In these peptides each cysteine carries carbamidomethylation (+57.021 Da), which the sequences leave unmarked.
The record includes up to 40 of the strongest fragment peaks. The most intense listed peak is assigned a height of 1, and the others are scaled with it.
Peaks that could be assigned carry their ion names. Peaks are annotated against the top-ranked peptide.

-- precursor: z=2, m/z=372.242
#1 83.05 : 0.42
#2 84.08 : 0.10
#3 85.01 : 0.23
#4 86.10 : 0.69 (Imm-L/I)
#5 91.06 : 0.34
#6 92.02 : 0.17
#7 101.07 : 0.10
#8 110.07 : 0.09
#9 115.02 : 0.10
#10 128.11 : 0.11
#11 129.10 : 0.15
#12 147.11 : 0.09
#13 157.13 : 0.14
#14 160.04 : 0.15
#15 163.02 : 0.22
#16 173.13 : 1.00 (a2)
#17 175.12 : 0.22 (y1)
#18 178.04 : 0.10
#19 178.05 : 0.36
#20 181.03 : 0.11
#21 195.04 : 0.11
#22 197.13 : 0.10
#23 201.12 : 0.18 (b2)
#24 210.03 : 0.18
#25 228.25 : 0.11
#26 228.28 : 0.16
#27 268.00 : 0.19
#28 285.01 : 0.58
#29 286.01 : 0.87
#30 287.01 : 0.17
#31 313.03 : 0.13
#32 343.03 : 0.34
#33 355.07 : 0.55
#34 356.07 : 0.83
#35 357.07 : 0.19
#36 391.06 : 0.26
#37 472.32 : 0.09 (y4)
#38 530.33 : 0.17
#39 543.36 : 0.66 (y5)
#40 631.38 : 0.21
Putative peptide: TVALLAR - 0.85
Formula: C33H62N10O9; Monoisotopic mass: 742.4701 Da; Matched intensity: 26%; Bonds covered: 3 of 6; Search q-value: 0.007; From protein: 60S ribosomal protein L4 (DBV15_00786, A0A4S2KKB3); Residues the ladder does not order: T1-V2, L4-A6

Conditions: organism=Temnothorax nylanderi. The study asks how the cestode Anomotaenia brevis changes its ant intermediate host Temnothorax nylanderi, which lives longer and changes behaviour and colour when infected. Haemolymph proteomes of infected ants and uninfected ants were compared to find parasite-secreted proteins and shifts in host proteins. Protein cleavage by trypsin. Spectra from Q Exactive HF, fragmentation method HCD.